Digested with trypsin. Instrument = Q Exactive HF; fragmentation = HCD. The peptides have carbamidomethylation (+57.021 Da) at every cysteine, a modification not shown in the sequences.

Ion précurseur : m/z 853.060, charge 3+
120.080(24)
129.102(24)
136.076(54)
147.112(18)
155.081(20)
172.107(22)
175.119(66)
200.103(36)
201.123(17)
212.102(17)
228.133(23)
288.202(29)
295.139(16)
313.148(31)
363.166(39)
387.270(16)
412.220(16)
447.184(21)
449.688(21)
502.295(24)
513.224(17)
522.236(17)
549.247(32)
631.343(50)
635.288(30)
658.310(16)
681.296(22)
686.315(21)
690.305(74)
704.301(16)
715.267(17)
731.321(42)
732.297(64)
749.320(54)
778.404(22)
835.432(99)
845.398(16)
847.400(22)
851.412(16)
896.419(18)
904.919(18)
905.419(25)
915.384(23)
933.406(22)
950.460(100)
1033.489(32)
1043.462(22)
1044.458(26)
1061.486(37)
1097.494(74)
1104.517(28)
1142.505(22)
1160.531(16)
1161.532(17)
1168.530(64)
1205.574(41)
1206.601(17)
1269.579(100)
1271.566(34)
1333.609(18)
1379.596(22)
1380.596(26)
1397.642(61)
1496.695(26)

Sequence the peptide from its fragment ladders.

The uncharged mass of the precursor at m/z 853.060 (3+) is 2556.158 Da.

Take water plus a proton (19.018) as the start and read the y series from the C-terminus:
y1 175.119: +156.101 = R
y2 288.202: +113.083 = L/I
y3 387.270: +99.068 = V
y4 502.295: +115.025 = D
y5 631.343: +129.048 = E
y6 778.404: +147.061 = F
y7 835.432: +57.028 = G
y8 950.460: +115.028 = D
y9 1097.494: +147.034 = M(+15.99)
y10 1168.530: +71.036 = A
y11 1269.579: +101.049 = T
y12 1397.642: +128.063 = Q
y13 1496.695: +99.053 = V
Spacing between the final y ion and MH+: 1060.47 = a gap, not read here

b ions in order from the N-terminus, measured from a proton (1.007):
b2 200.103: +199.096 = perhaps A + Q (order unknown)
b3 363.166: +163.063 = Y
b ion 749.320: +386.154 = a gap, not read here
b ion 933.406: +184.086 = perhaps P + S (order unknown)
b ion 1160.531: +227.125 = perhaps A + R, or L/I + N, or Q + V (order unknown)

Given the precursor mass, the b ion at 933.406 and the y ion at 1496.695 break bonds that are 128.07 apart: Q

From these steps alone: <199.096>Y<386.154><184.086>QVQTAM(ox)DGFEDVLR. Leu and Ile weigh the same, so both are written L.

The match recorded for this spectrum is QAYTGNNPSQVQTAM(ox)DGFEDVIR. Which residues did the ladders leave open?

199.096: QA, 199.096 by calculation
386.154: TGNN, 386.155 by calculation
184.086: PS, 184.085 by calculation
Total: 2556.155 Da calculated, 2556.158 Da from the precursor.

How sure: 0.99
Identified fragments: y8 950.46 | y11 1269.58 | y7 835.43 | y9 1097.49 | y1 175.12 | b7-NH3 732.30 | y10 1168.53 | y12 1397.64 | immonium Y 136.08 | b7 749.32 | y5 631.34 | b7-H2O 731.32 | y11-CH4SO 1205.57 | b3 363.17 | b2 200.10 | b12-NH3 1271.57 | y9(2+) 549.25 | y9-CH4SO 1033.49 | int PSQ 313.15 | y2 288.20 | b10-H2O isotope 1044.46 | y12-NH3 1380.60 | y13 1496.70 | y16(2+) isotope 905.42 | y4 502.30 | immonium F 120.08 | int QV 228.13 | b9-H2O 915.38 | y6 778.40 | a2 172.11 | b9 933.41 | b10-H2O 1043.46 | b4-NH3 447.18 | y16-NH3(2+) 896.42 | y16(2+) 904.92 | int NP 212.10 | b11 isotope 1161.53 | b11 1160.53 | int PSQ-H2O 295.14 | y3 387.27 | int PSQV 412.22